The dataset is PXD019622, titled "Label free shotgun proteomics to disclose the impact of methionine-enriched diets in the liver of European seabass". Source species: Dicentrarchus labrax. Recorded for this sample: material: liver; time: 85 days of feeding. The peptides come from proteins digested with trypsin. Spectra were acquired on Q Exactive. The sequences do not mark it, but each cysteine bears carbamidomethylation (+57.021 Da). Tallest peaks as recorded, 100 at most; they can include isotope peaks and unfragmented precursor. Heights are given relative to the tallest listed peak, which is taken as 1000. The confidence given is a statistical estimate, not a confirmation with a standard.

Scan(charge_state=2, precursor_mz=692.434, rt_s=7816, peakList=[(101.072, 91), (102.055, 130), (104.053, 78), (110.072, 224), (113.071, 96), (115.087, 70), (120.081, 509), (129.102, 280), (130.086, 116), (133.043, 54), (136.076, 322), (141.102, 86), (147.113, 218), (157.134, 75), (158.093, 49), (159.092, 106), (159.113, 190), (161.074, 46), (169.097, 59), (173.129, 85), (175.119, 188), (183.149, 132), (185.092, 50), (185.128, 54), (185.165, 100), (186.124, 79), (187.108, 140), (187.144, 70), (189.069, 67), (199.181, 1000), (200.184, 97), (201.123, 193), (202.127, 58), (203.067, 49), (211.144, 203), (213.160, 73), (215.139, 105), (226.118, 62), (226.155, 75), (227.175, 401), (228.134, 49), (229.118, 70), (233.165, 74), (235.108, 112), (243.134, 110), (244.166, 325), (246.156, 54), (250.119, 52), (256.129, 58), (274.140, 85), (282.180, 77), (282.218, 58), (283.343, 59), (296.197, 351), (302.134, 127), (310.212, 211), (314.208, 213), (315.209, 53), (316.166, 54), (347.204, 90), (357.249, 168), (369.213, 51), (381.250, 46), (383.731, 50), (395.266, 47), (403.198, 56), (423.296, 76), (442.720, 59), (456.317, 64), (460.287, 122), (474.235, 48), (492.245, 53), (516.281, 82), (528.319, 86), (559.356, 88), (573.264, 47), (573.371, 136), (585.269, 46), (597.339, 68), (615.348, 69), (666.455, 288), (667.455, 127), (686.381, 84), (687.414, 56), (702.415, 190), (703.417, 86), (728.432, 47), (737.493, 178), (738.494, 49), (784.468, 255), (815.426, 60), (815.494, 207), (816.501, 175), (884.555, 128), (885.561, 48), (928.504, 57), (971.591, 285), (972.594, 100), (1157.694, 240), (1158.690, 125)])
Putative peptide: IISVSFAPLVLPK 99%
Mods: none
Explained intensity: 49%
Cleavages seen: 10 of 12
Organism: Dicentrarchus labrax
Observed mass: 1382.853 Da
Residues whose order the peaks leave open: P8-L9
Annotation: 199.18 is a2, 120.08 is immonium F, 227.18 is b2, 296.20 is b3-H2O, 244.17 is y2, 666.46 is y6, 971.59 is y9, 129.10 is y1-H2O, 1157.69 is y11, 147.11 is y1, 314.21 is b3, 310.21 is internal PLV, 737.49 is y7, 357.25 is y3, 884.56 is y8, 667.46 is y6 isotope, 1158.69 is y11 isotope, 130.09 is y1-NH3, 972.59 is y9 isotope, 200.18 is a2 isotope, 274.14 is internal SVS, 282.18 is internal APL, 423.30 is internal PLVL, 226.16 is y2-H2O, 456.32 is y4, 256.13 is internal SVS-H2O, 403.20 is internal SFAP, 316.17 is internal FAP, 315.21 is b3 isotope, 738.49 is y7 isotope, 885.56 is y8 isotope, 395.27 is b4-H2O, 381.25 is internal APLV